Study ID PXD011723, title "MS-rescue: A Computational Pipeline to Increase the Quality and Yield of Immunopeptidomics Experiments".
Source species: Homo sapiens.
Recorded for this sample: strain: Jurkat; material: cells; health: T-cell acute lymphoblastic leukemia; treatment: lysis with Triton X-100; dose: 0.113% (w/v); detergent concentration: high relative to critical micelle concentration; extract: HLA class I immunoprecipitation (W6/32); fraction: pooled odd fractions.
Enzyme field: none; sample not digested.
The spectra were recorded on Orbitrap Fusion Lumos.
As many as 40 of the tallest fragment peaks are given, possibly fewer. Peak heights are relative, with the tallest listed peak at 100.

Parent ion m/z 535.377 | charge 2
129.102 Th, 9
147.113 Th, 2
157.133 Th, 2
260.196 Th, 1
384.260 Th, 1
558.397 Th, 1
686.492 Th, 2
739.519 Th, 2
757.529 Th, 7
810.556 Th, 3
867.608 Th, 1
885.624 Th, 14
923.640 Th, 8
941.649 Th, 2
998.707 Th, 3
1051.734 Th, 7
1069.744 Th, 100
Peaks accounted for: 147.113 -> y1, 260.196 -> y2, 558.397 -> y5, 686.492 -> y6, 757.529 -> y7, 885.624 -> y8, 998.707 -> y9, 384.260 -> b4, 810.556 -> b8, 923.640 -> b9, 129.102 -> y1-H2O, 157.133 -> a2, 1069.744 -> p
Candidate sequences:
1. ALKAKKAVLK	99%
Formula: C50H96N14O11 | Calculated mass: 1068.7383 Da | Cleavages seen: 7 of 9 | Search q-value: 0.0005 | Protein's organism: Homo sapiens | Measured neutral mass: 1068.739 Da